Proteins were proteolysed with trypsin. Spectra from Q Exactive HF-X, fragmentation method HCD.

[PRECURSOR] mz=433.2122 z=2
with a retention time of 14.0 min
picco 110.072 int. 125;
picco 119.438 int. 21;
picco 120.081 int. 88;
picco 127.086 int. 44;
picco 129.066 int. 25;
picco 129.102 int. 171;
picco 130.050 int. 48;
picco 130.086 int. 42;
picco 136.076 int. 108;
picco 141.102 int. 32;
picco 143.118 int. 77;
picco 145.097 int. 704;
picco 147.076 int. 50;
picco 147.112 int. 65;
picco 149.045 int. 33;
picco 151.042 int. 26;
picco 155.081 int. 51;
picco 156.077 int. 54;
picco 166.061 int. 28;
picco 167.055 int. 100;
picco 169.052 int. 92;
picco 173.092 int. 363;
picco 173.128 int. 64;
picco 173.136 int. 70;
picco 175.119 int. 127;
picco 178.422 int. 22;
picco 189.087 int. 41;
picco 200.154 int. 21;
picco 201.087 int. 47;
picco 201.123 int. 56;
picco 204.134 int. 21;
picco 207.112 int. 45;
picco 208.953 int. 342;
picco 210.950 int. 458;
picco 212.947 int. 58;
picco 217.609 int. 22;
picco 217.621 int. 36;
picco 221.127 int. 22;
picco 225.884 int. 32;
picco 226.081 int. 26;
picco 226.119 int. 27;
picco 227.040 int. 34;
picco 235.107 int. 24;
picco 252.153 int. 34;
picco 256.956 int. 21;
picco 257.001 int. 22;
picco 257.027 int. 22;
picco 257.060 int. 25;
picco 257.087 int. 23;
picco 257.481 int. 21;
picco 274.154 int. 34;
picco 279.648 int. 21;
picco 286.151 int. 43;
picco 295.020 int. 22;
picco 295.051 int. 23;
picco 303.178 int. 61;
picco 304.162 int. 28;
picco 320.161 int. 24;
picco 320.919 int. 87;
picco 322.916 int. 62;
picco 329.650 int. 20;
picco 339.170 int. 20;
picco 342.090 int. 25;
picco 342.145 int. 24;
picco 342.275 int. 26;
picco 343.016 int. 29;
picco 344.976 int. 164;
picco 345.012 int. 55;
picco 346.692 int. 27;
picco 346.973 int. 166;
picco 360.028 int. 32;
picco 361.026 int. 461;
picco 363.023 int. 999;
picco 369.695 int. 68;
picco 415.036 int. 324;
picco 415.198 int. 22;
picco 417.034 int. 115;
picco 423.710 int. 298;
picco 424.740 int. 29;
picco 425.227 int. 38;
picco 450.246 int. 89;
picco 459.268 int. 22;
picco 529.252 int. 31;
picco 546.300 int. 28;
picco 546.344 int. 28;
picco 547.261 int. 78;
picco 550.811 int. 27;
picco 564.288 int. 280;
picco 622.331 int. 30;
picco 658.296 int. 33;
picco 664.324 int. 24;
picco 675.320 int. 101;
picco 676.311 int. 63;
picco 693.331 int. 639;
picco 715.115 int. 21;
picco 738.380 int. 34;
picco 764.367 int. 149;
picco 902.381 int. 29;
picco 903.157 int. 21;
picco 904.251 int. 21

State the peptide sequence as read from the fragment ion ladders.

Precursor m/z 433.2122 at 2+ works out to 864.410 Da neutral mass.

y series (read from the C-terminus; start 19.018, water plus a proton):
y1 147.076: +128.058 = Q
y2 303.178: +156.102 = R
y3 450.246: +147.068 = F
y4 564.288: +114.042 = N
y5 693.331: +129.043 = E
y6 764.367: +71.036 = A
Final y -> MH+: 101.05 = T

The matched peptide reads TAENFRQ and has a calculated mass of 864.409 Da.

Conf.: 0.99
Explained peaks: a2 (145.097), y5 (693.331), b2 (173.092), y4 (564.288), y6 (764.367), y5-H2O (675.320), y3 (450.246), immonium F (120.081), y4-NH3 (547.261), y5-NH3 (676.311), y2 (303.178), b2-H2O (155.081), y1 (147.076), y1-NH3 (130.050), y2-NH3 (286.151), y1-H2O (129.066)